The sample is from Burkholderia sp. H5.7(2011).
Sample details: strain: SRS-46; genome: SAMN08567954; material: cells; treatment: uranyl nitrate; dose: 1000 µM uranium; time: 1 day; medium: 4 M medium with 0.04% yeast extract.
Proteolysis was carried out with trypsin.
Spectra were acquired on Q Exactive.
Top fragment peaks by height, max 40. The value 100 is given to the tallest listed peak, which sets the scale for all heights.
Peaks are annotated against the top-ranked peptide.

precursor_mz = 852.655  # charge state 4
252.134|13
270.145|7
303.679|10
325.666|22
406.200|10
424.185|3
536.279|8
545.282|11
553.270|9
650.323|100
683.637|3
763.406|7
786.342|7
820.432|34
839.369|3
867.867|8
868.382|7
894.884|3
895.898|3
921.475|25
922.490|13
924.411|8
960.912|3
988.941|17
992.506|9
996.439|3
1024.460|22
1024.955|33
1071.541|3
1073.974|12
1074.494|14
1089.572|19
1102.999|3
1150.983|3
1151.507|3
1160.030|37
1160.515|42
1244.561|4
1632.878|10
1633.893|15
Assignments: none made
Best match: none found